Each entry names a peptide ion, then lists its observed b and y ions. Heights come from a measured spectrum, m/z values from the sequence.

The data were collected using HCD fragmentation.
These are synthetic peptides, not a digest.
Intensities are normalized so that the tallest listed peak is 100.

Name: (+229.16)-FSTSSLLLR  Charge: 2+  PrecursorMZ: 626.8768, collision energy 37
(175.119 100) "y1"
(288.203 6) "y2"
(377.239 24) "b1"
(401.287 3) "y3"
(464.271 9) "b2"
(514.371 3) "y4"
(565.318 6) "b3"
(601.403 5) "y5"
(652.350 6) "b4"
(688.435 11) "y6"
(739.382 49) "b5"
(789.483 11) "y7"
(852.466 75) "b6"
(876.515 38) "y8"
(965.551 51) "b7"
(1078.635 21) "b8"

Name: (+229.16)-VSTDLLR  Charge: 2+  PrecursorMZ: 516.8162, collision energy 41
(175.119 68) "y1"
(288.203 5) "y2"
(329.239 14) "b1"
(401.287 50) "y3"
(416.271 7) "b2"
(516.314 6) "y4"
(517.318 25) "b3"
(617.362 2) "y5"
(632.345 100) "b4"
(704.394 12) "y6"
(745.429 21) "b5"

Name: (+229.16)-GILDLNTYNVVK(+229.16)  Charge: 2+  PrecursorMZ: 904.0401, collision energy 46
(287.192 78) "b1"
(376.276 39) "y1"
(400.276 53) "b2"
(475.344 19) "y2"
(513.360 22) "b3"
(574.413 6) "y3"
(628.387 100) "b4"
(688.456 4) "y4"
(741.471 14) "b5"
(851.519 2) "y5"
(855.514 15) "b6"
(956.561 4) "b7"
(1119.625 1) "b8"
(1233.668 2) "b9"

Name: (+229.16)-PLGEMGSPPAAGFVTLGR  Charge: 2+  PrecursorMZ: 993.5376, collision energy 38
(175.119 80) "y1"
(232.140 17) "y2"
(327.223 6) "b1"
(440.307 81) "b2"
(446.272 28) "y4"
(497.328 37) "b3"
(545.341 9) "y5"
(626.371 100) "b4"
(749.430 19) "y7"
(757.412 37) "b5"
(814.433 57) "b6"
(820.468 22) "y8"
(901.465 95) "b7"
(988.557 16) "y10"
(1085.610 89) "y11"
(1166.608 12) "b10"
(1172.642 17) "y12"
(1229.664 36) "y13"
(1294.666 12) "b12"
(1360.704 23) "y14"
(1546.768 22) "y16"

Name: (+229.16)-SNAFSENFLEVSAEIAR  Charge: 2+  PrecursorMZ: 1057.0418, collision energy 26
(175.119 60) "y1"
(317.202 60) "b1"
(359.240 80) "y3"
(431.245 40) "b2"
(502.282 80) "b3"
(646.352 80) "y6"
(649.351 80) "b4"
(736.383 40) "b5"
(745.420 100) "y7"
(865.425 80) "b6"
(874.463 60) "y8"
(979.468 40) "b7"
(987.547 40) "y9"
(1126.537 40) "b8"
(1239.621 60) "b9"
(1248.658 60) "y11"
(1368.663 40) "b10"
(1464.733 40) "y13"

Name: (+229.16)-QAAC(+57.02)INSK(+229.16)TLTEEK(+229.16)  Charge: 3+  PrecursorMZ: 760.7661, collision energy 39
(358.229 100) "b1"
(376.276 86) "y1"
(429.266 57) "b2"
(500.303 45) "b3"
(505.318 36) "y2"
(634.361 39) "y3"
(660.334 55) "b4"
(666.379 34) "b8(2+)"
(697.419 16) "y8(2+)"
(716.903 16) "b9(2+)"
(735.409 39) "y4"
(754.440 25) "y9(2+)"
(773.445 39) "b10(2+)"
(823.969 14) "b11(2+)"
(848.493 36) "y5"
(887.461 14) "b6"
(888.490 16) "b12(2+)"
(890.998 14) "y11(2+)"
(926.516 18) "y12(2+)"
(949.540 20) "y6"
(953.011 9) "b13(2+)"
(962.035 25) "y13(2+)"
(974.493 18) "b7"

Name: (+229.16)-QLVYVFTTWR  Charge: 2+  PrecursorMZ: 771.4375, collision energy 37
(175.119 54) "y1"
(358.229 100) "b1"
(361.198 13) "y2"
(462.246 8) "y3"
(471.313 69) "b2"
(563.294 8) "y4"
(570.381 72) "b3"
(710.362 16) "y5"
(733.445 74) "b4"
(809.430 19) "y6"
(832.513 62) "b5"
(972.494 40) "y7"
(979.581 26) "b6"
(1080.629 11) "b7"
(1181.677 7) "b8"
(1184.646 44) "y9"

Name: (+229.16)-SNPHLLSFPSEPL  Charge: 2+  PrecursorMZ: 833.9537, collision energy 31
(132.102 8) "y1"
(229.155 100) "y2"
(317.202 2) "b1"
(358.197 3) "y3"
(431.245 15) "b2"
(445.229 2) "y4"
(446.266 36) "b6(2+)"
(489.782 34) "b7(2+)"
(528.298 2) "b3"
(542.282 34) "y5"
(563.316 14) "b8(2+)"
(611.843 8) "b9(2+)"
(655.359 11) "b10(2+)"
(665.357 23) "b4"
(689.350 7) "y6"
(719.880 28) "b11(2+)"
(768.406 8) "b12(2+)"
(778.441 29) "b5"
(891.525 35) "b6"
(978.557 24) "b7"
(1125.625 26) "b8"
(1309.710 2) "b10"
(1438.753 15) "b11"

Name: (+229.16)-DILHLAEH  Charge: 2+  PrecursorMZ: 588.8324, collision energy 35
(156.077 100) "y1"
(285.119 7) "y2"
(345.197 17) "b1"
(354.716 25) "b4(2+)"
(356.156 7) "y3"
(411.258 8) "b5(2+)"
(446.776 8) "b6(2+)"
(458.281 12) "b2"
(469.241 3) "y4"
(511.298 5) "b7(2+)"
(571.365 21) "b3"
(708.424 15) "b4"
(821.508 6) "b5"
(892.545 5) "b6"
(1021.588 4) "b7"

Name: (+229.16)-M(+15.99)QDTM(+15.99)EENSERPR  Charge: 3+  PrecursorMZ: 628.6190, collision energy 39
(175.119 32) "y1"
(214.640 100) "y3(2+)"
(272.172 66) "y2"
(279.161 11) "y4(2+)"
(322.677 14) "y5(2+)"
(377.206 10) "b1"
(379.699 86) "y6(2+)"
(428.273 11) "y3"
(444.220 72) "y7(2+)"
(505.264 6) "b2"
(508.741 14) "y8(2+)"
(582.259 9) "y9(2+)"
(620.291 15) "b3"
(632.783 18) "y10(2+)"
(644.347 6) "y5"
(690.296 2) "y11(2+)"
(721.339 8) "b4"
(754.326 3) "y12(2+)"
(758.390 6) "y6"
(868.374 2) "b5"
(887.433 3) "y7"
(1016.476 2) "y8"

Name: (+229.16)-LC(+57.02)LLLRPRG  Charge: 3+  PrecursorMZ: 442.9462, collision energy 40
(232.140 4) "y2"
(299.693 3) "y5(2+)"
(329.193 33) "y3"
(343.254 70) "b1"
(412.777 3) "y7(2+)"
(492.792 17) "y8(2+)"
(503.285 100) "b2"
(598.378 3) "y5"
(616.369 37) "b3"
(711.462 5) "y6"
(729.453 9) "b4"
(824.547 4) "y7"
(984.577 5) "y8"

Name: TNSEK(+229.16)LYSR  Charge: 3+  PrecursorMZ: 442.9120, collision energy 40
(175.119 100) "y1"
(216.098 25) "b2"
(262.151 30) "y2"
(303.130 2) "b3"
(425.214 48) "y3"
(448.282 39) "y5(2+)"
(512.803 18) "y6(2+)"
(538.298 40) "y4"
(556.319 46) "y7(2+)"
(613.341 15) "y8(2+)"